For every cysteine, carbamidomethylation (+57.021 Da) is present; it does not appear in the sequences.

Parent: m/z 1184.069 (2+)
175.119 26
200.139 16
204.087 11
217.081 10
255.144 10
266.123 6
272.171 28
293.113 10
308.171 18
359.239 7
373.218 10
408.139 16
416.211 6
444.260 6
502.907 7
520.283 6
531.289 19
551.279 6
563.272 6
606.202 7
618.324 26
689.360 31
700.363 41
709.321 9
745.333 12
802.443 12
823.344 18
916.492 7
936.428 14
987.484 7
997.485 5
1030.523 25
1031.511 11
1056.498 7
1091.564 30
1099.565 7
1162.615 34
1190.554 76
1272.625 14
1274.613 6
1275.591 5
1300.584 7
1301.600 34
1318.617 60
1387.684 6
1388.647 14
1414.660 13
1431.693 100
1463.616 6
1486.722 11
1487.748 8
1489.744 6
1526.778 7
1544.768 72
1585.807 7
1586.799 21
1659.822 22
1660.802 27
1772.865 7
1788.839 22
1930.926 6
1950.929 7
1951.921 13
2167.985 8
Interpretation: AKSEYEDLLQCNNLASSATPR
Confidence: almost certain, 99%
Mods: only the fixed ones; Cleavages seen: 18 of 20; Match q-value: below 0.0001; Observed mass: 2366.123 Da
Peak labels:
175.119: y1
200.139: b2
217.081: int SE
255.144: y2-NH3
272.171: y2
293.113: int EY
373.218: y3
408.139: int YED
416.211: b4
444.260: y4
531.289: y5
618.324: y6
689.360: y7
802.443: y8
823.344: b7
916.492: y9
936.428: b8
1030.523: y10
1031.511: b9-H2O
1190.554: y11
1300.584: y12-H2O
1301.600: y12-NH3
1318.617: y12
1414.660: y13-NH3
1431.693: y13
1526.778: y14-H2O
1544.768: y14
1659.822: y15
1788.839: y16
1951.921: y17
2167.985: y19

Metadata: Species: Schistosoma mansoni. Conditions of this sample: material: male posterior third (back end); time: adult, 45 days after mouse infection; sex: male. Proteins were cut into peptides with trypsin.